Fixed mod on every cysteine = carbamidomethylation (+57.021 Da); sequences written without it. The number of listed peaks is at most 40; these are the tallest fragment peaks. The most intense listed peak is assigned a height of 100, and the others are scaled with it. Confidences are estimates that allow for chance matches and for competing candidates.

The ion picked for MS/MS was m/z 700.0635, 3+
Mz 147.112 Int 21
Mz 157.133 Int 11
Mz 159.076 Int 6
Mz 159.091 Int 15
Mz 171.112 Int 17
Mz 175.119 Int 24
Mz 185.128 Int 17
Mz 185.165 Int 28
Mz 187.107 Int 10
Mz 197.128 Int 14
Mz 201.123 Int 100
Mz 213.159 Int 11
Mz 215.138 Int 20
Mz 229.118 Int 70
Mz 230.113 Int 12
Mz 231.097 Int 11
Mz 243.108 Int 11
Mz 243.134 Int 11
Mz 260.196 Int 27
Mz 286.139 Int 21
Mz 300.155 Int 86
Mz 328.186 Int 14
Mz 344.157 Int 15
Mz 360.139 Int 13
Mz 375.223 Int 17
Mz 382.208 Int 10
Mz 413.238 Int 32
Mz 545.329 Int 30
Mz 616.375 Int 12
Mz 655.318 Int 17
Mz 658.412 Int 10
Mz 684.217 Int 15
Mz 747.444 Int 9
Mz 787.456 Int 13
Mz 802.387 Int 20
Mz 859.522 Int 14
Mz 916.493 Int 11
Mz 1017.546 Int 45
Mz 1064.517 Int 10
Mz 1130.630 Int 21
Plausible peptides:
  DIAILTGGQVITEELGLDLK | strong, 90%
PTMs: none | Molecular formula: C93H160N22O32 | Calculated monoisotopic mass: 2097.1569 Da | Explained intensity: 79% | Bonds covered: 12 of 19 | From protein: Chaperonin GroEL (groEL, L7VN33) | Location: 289-308 | Protein's organism: Thermoclostridium stercorarium | Neutral mass: 2097.169 Da | Order not shown by the fragments: D1-I2, L5-V10, G16-L17
Fragment annotation: y1 at 147.112, int. IA-CO at 157.133, int. TG at 159.076, int. LG at 171.112, int. IA at 185.128, int. VI-CO at 185.165, int. LT-H2O at 197.128, a2 at 201.123, int. VI at 213.159, int. LT at 215.138, b2 at 229.118, int. TE at 231.097, int. GGQ at 243.108, int. EL at 243.134, y2 at 260.196, int. GLD at 286.139, b3 at 300.155, int. TGGQ at 344.157, int. TEE at 360.139, y3 at 375.223, b4 at 413.238, y5 at 545.329, y6 at 658.412, y7 at 787.456, y8 at 916.493, y9 at 1017.546, y10 at 1130.630

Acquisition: Conditions of this sample: organism: SEM1b microbial consortium (Ruminiclostridium thermocellum, Coprothermobacter proteolyticus, Methanothermobacter thermautotrophicus and others); material: cells from culture; medium: spruce cellulose medium; time: 18 h. The enzyme used for digestion was trypsin. Data were collected with HCD fragmentation on Q Exactive.